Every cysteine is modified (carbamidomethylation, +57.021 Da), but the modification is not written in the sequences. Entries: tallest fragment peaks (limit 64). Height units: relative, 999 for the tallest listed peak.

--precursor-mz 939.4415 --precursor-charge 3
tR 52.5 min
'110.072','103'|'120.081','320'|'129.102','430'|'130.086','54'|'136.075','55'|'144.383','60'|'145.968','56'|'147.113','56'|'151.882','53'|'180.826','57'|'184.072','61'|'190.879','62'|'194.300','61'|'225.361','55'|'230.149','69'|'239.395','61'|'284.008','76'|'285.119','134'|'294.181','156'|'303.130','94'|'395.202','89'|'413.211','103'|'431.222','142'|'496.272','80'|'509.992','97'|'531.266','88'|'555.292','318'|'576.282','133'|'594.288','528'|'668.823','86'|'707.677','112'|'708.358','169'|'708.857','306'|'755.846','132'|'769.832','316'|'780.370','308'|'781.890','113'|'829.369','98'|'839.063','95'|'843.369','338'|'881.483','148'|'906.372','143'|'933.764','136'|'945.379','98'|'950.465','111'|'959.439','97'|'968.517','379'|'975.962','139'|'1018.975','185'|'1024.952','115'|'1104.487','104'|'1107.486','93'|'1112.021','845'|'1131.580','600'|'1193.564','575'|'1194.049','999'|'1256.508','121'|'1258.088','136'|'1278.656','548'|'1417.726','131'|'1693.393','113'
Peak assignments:
- y1, 147.11
- y2, 294.18
- y5, 555.29
- y8, 881.48
- y9, 968.52
- y10, 1131.58
- y11, 1278.66
- y12++, 708.36
- y13++, 781.89
- y18++, 1018.98
- y19++, 1112.02
- y20++, 1193.56
- b4, 303.13
- b5, 431.22
- b6, 594.29
- b7, 780.37
- b14++, 769.83
- b15++, 843.37
- b18++, 1024.95
- y1-H2O, 129.10
- y1-NH3, 130.09
- b3-H2O, 184.07
- b4-H2O, 285.12
- b5-H2O, 413.21
- b6-H2O, 576.28
- b11-H2O, 1107.49
- prec-NH3+++, 933.76
- TK internal, 230.15
- immonium H, 110.07
- immonium F, 120.08
- immonium Y, 136.08
Sequence: GGSTKYWSGNSEFHFYSINVGGFFK (99%)
Error: -0.1 ppm
Intensity explained: 66%

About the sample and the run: Source organism: Homo sapiens. Proteolysis was carried out with trypsin. Peptides were fragmented with HCD.